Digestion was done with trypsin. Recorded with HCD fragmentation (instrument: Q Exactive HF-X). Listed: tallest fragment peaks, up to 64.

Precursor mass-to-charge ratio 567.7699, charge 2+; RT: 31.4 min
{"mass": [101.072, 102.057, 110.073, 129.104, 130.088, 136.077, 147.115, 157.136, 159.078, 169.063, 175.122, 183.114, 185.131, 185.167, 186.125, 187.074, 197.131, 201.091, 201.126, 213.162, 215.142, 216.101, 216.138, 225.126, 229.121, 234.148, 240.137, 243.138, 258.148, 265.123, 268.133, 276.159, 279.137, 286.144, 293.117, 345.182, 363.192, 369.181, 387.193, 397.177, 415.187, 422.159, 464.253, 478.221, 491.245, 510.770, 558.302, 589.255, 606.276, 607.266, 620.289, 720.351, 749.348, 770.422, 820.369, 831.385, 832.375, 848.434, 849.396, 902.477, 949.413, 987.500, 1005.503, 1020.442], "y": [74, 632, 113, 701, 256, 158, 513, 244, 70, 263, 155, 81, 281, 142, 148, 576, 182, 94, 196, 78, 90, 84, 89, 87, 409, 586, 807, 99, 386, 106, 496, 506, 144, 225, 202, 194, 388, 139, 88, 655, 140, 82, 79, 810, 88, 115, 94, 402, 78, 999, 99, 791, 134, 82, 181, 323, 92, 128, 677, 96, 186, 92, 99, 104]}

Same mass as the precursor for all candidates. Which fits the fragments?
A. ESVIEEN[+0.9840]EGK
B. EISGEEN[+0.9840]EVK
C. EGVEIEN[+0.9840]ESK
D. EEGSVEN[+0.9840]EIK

C, EGVEIEN[+0.9840]ESK. The b and y ion matches total 1 for A, 3 for B, 10 for C and 1 for D.

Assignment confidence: 99%
Annotation: y_1 at 147.115, y_2 at 234.148, y_3 at 363.192, y_4 at 478.221, y_5 at 607.266, y_6 at 720.351, y_7 at 849.396, b_2 at 187.074, b_3 at 286.144, b_4 at 415.187, y_1-18 at 129.104, y_1-17 at 130.088, y_2-18 at 216.138, y_3-18 at 345.182, y_5-18 at 589.255, y_7-18 at 831.385, y_7-17 at 832.375, b_2-18 at 169.063, b_3-18 at 268.133, b_4-18 at 397.177, a_1 at 102.057, a_2 at 159.078, a_3 at 258.148, a_4 at 387.193, internal-VE-28 at 201.126, internal-EI-28 at 215.142, internal-EI-18 at 225.126, internal-VE at 229.121, internal-EI at 243.138